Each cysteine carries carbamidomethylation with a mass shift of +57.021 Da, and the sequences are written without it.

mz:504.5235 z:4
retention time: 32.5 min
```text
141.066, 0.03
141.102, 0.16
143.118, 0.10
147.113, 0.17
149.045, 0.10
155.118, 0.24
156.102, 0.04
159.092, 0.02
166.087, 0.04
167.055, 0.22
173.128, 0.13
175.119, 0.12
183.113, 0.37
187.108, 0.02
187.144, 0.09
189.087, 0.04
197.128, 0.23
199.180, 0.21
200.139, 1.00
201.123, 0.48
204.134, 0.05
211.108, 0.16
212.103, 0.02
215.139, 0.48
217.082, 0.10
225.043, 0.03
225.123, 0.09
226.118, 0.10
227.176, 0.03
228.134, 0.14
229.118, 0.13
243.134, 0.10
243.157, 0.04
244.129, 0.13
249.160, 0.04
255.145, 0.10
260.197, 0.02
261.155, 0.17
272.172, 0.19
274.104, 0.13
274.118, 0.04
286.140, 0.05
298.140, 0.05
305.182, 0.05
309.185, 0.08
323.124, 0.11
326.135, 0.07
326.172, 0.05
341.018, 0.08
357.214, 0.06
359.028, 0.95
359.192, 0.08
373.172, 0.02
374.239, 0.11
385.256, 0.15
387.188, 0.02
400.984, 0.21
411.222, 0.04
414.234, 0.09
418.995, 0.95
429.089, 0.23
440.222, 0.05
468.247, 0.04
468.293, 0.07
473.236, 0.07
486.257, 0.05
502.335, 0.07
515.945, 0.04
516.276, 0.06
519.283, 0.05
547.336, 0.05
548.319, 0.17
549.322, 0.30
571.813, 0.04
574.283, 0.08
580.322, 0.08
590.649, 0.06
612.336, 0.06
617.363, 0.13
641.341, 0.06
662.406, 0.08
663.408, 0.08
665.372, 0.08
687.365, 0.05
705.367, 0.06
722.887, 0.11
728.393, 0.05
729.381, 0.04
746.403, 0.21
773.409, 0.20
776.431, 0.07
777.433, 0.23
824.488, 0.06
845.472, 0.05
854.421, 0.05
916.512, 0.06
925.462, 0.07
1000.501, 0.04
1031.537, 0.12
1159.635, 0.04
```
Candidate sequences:
- NIELTDGIKDAVEDKLNK (secure, 99%)
Calculated monoisotopic mass: 2014.0582 Da
Bonds covered: 14 of 17
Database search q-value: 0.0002
Protein match: Ribosome hibernation promoting factor (raiA, C7G8P2)
Precursor neutral mass: 2014.065 Da
Residues the ladder does not order: N1-I2, E3-L4, G7-I8
Marked peaks:
mz,ion
147.113,y1
261.155,y2
374.239,y3
502.335,y4
617.363,y5
309.185,y5(2+)
746.403,y6
845.472,y7
916.512,y8
1031.537,y9
516.276,y9(2+)
1159.635,y10
580.322,y10(2+)
665.372,y12(2+)
722.887,y13(2+)
773.409,y14(2+)
515.945,y14(3+)
228.134,b2
244.129,y2-NH3
357.214,y3-NH3
243.157,y4-NH3(2+)
728.393,y6-H2O
729.381,y6-NH3
414.234,y7-H2O(2+)
211.108,b2-NH3
200.139,a2
274.104,internal-TDG
286.140,internal-DGI
373.172,internal-EDK
387.188,internal-LTDG
486.257,internal-EDKL

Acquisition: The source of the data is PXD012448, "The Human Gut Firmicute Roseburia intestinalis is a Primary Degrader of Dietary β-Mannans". The sample was taken from Roseburia intestinalis L1-82. Conditions of this sample: strain: L1-82; genome: PRJNA30005; medium: YCFA with 0.5% acetylated galactoglucomannan; time: mid-exponential phase. Proteins were proteolysed with trypsin. The spectra come from Q Exactive, and fragmentation was by HCD.